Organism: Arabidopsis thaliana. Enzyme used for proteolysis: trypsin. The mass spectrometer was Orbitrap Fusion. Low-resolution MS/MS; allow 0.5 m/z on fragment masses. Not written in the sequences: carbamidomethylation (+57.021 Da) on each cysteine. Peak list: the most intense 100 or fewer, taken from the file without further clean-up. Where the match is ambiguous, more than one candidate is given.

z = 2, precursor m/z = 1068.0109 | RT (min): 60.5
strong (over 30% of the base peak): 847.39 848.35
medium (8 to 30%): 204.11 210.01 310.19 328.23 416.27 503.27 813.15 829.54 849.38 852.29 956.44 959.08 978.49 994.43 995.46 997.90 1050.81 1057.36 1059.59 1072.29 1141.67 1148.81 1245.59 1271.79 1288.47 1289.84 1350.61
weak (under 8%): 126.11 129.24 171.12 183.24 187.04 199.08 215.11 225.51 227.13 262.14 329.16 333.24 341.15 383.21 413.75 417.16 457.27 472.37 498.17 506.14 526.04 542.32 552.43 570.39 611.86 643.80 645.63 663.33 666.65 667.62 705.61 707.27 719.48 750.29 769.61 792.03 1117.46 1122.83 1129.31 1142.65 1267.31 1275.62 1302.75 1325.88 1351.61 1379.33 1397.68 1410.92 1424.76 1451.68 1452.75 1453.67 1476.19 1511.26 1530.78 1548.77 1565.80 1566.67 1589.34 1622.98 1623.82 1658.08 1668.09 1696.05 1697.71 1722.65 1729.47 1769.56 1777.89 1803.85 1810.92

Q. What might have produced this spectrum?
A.
1. ILTLENTGNNAFPSCSPDGK: confident, 99%

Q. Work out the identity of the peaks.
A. y2 = 204.11, y4 = 416.27, y5 = 503.27, y6 = 663.33, y7 = 750.29, y8 = 847.39, y9 = 994.43, y13 = 1350.61, y14 = 1451.68, y15 = 1565.80, b2 = 227.13, b3 = 328.23, b5 = 570.39, b9 = 956.44, b11 = 1141.67, y2-NH3 = 187.04, y12-H2O = 1275.62, b3-H2O = 310.19, b5-H2O = 552.43, b12-NH3 = 1271.79, a5 = 542.32, y4 13C = 417.16, y8 13C = 848.35, b11 13C = 1142.65, y13 13C = 1351.61, y15 13C = 1566.67

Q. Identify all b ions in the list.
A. b2, b3, b5, b9 and b11.

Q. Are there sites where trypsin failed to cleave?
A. There are none.

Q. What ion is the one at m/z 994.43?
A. The signal at m/z 994.43 is annotated y9: the last 9 residues (FPSCSPDGK), charge 1+.

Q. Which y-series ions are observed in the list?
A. y2, y4, y5, y6, y7, y8, y9, y13, y14 and y15.